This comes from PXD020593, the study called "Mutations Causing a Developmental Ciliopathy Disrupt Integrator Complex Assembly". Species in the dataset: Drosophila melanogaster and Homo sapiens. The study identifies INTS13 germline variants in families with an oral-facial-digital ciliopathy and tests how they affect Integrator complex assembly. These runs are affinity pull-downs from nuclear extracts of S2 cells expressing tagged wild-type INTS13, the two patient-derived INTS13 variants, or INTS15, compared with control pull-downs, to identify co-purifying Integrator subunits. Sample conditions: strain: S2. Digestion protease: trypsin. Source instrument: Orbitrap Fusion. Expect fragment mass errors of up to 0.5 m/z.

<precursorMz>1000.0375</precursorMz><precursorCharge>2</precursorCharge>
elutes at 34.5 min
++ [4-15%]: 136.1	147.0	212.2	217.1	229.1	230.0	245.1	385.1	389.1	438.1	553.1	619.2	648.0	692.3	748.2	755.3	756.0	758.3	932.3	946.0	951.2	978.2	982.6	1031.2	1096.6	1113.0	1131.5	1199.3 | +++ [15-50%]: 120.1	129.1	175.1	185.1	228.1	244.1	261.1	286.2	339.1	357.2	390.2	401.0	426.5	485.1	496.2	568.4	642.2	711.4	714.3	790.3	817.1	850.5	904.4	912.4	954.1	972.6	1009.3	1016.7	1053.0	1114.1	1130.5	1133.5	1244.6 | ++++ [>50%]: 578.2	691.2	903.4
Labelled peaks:
- y(5), 578.2
- y(8), 903.4
- y(6), 691.2
- y(7), 790.3
- y(3), 390.2
- y(10), 1130.5
- y(9), 1016.7
- a(4), 357.2
- y(11), 1244.6
- y(8) M+1, 904.4
- b(3), 286.2
- b(6), 642.2
- b(5)-H2O, 496.2
- y(1), 175.1
- y(6) M+1, 692.3
- b(7), 755.3
- y(10) M+1, 1131.5
- b(4), 385.1
- b(2), 229.1
- b(10), 1096.6
Candidate peptides:
1. IDGVEQLNNILVIGMTNR, confident
Modified residues: none | Formula: C85H147N25O28S | Mass error: +1.8 ppm | Matched intensity: 48% | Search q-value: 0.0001 | Observed mass: 1998.060 Da | Order not fixed by the main ion series: I1-D2, E5-Q6, G14-M15, T16-N17